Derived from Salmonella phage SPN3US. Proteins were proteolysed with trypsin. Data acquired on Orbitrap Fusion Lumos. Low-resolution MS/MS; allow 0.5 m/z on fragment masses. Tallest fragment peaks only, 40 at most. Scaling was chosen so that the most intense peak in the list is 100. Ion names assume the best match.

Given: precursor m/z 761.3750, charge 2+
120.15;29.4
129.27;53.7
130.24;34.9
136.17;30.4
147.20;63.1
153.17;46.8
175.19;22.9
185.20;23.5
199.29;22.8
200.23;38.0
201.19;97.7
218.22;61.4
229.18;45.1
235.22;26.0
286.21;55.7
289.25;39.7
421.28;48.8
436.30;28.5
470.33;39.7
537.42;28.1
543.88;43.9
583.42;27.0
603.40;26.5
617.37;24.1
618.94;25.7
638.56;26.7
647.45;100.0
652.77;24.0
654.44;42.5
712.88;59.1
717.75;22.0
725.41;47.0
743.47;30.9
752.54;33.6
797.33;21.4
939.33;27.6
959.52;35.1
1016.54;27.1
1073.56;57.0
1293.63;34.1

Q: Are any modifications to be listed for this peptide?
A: No, none to report.

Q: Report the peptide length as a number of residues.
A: Its length is 15 residues.

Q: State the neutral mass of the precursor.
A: Multiplying (m/z − 1.00728) by 2 gives a neutral mass of 1520.735 Da.

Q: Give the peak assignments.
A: y13++ 647.45, a2 201.19, y1 147.20, y2 218.22, y14++ 712.88, y11 1073.56, b3 286.21, a4 421.28, y7 725.41, b2 229.18, b11++ 543.88, y6 654.44, y3 289.25, b10++ 470.33, y2-H2O 200.23, y9 959.52, y13 1293.63, parent-H2O++ 752.54, imm Y 136.17, imm F 120.15, y4 436.30, y11++ 537.42, b10 939.33, y10 1016.54, y5 583.42, y12++ 618.94, b12++ 617.37, b13++ 652.77, b8 797.33

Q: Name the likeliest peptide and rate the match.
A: PMGYGGPHAAFFAAK
Confidence: 90%

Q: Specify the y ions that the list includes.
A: y1, y2, y3, y4, y5, y6, y7, y9, y10, y11, y12, y13 and y14.

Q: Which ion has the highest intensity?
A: m/z 647.45 = y13++; the last 13 residues (GYGGPHAAFFAAK), charge 2+.